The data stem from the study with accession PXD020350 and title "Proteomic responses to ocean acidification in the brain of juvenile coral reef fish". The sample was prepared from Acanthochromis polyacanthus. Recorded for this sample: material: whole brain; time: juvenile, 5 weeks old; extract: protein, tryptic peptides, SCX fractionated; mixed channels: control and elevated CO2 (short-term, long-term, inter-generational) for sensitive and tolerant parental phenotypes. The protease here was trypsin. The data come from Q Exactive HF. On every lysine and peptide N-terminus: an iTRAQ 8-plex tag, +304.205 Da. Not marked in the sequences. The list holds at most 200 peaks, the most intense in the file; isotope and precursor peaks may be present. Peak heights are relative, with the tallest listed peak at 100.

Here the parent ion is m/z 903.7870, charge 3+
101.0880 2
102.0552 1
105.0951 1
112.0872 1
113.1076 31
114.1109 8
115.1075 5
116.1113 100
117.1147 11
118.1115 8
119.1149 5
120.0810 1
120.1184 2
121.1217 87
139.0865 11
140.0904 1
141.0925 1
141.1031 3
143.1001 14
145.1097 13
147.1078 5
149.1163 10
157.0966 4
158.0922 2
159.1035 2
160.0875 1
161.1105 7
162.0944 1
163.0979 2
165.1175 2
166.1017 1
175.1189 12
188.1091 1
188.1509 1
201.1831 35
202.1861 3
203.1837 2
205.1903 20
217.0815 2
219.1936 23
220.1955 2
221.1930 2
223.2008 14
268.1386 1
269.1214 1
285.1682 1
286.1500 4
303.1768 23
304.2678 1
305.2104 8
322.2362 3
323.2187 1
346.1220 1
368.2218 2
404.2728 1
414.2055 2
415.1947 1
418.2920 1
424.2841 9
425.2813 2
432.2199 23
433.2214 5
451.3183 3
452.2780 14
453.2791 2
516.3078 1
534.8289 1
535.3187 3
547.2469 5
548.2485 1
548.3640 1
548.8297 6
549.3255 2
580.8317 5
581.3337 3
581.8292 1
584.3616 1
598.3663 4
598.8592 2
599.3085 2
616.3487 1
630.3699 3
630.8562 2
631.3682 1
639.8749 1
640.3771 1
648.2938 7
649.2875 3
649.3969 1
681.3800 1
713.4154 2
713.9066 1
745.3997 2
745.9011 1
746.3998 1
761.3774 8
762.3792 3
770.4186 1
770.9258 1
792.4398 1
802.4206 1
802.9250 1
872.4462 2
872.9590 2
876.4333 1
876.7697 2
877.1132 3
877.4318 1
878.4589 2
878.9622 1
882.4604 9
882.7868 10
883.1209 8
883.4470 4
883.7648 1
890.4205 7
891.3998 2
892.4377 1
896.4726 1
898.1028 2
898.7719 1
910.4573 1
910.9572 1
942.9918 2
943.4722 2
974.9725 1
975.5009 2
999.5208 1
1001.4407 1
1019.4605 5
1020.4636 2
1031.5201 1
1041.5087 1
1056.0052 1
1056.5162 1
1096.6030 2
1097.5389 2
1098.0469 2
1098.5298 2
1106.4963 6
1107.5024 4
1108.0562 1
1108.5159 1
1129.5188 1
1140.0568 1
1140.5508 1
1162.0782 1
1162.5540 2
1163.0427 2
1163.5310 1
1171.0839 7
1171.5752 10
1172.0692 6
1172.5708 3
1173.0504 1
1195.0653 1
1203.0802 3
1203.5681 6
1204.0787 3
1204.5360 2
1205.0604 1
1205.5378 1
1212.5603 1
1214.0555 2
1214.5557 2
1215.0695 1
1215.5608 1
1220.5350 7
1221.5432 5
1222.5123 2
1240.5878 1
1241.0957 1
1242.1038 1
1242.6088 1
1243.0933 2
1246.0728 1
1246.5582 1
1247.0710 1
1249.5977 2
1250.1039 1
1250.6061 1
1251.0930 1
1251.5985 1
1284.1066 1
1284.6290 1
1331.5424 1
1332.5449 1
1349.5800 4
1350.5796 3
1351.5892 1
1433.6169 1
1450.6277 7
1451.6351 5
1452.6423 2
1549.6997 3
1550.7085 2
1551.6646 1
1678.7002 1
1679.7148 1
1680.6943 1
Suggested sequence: FM(ox)KEVTENSEELTDEQR (confidence 99%)
Molecular formula: C100[13C]14H185N29[15N]2O42S; Monoisotopic mass: 2708.3424 Da; Mass error: -1.2 ppm; Explained intensity: 54%; Bond coverage: 16 of 16; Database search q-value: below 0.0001; Species: Acanthochromis polyacanthus; Residues whose order the peaks leave open: none
Assignments: 175.1189 y1, 303.1768 y2, 432.2199 y3, 547.2469 y4, 648.2938 y5, 761.3774 y6, 890.4205 y7, 1019.4605 y8, 1106.4963 y9, 1220.5350 y10, 1349.5800 y11, 1450.6277 y12, 1549.6997 y13, 452.2780 b1, 599.3085 b2, 516.3078 b3 2+, 580.8317 b4 2+, 630.3699 b5 2+, 158.0922 y1-NH3, 285.1682 y2-H2O, 286.1500 y2-NH3, 414.2055 y3-H2O, 415.1947 y3-NH3, 1001.4407 y8-H2O, 535.3187 b2-CH4SO, 424.2841 a1, 898.1028 prec-NH3 3+, 346.1220 int. SEE, 102.0552 imm E, 112.0872 imm R-NH3, 305.2104 whole tag, 113.1076 tag reporter, 114.1109 tag reporter, 115.1075 tag reporter, 116.1113 tag reporter, 117.1147 tag reporter, 118.1115 tag reporter, 119.1149 tag reporter, 120.1184 tag reporter, 121.1217 tag reporter, 433.2214 y3 isotope, 453.2791 b1 isotope, 548.2485 y4 isotope, 581.3337 b4 2+ isotope, 762.3792 y6 isotope, 1020.4636 y8 isotope, 1107.5024 y9 isotope, 1221.5432 y10 isotope, 1350.5796 y11 isotope, 1351.5892 y11 2nd isotope, 1451.6351 y12 isotope, 1452.6423 y12 2nd isotope, 1550.7085 y13 isotope